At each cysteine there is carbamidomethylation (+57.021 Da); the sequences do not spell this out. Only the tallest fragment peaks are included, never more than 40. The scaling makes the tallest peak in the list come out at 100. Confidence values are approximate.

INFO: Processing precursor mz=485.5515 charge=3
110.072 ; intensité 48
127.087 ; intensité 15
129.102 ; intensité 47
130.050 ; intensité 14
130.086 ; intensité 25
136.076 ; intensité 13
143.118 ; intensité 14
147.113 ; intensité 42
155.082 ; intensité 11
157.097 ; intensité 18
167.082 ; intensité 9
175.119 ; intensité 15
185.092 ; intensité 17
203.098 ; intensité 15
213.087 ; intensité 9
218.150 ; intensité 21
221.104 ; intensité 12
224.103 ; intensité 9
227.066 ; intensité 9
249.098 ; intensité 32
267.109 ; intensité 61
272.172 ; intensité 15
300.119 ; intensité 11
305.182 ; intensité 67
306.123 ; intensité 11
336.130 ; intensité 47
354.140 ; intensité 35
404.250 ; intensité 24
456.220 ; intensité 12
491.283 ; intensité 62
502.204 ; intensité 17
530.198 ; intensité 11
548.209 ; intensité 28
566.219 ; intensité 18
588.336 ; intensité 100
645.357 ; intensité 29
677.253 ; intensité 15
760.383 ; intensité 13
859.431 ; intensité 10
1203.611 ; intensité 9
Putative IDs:
#1 EHSPDEDGPSVSAK, near certain, 99%
Formula: C59H91N17O26
Calculated mass: 1453.6321 Da
Precursor error: +0.4 ppm
Share of listed intensity explained: 81%
Annotated peaks: 147.113: y1, 218.150: y2, 305.182: y3, 404.250: y4, 491.283: y5, 588.336: y6, 645.357: y7, 760.383: y8, 267.109: b2, 354.140: b3, 566.219: b5, 129.102: y1-H2O, 130.086: y1-NH3, 249.098: b2-H2O, 336.130: b3-H2O, 548.209: b5-H2O, 677.253: b6-H2O, 127.087: internal GP-CO, 155.082: internal GP, 157.097: internal SP-CO, 167.082: internal SP-H2O, 185.092: internal SP, 213.087: internal PD, 300.119: internal SPD, 110.072: immonium H

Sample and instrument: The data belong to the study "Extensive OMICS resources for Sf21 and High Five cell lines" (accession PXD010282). The study covers Spodoptera frugiperda and Trichoplusia ni. Experimental condition: strain: Sf21; material: cells; extract: tryptic peptides, high pH reversed-phase prefractionated; method: MaxQuant Andromeda peak list, HCD FTMS. Digestion was done with trypsin. Fragments with a clear isotope pattern were recalculated as singly charged ions.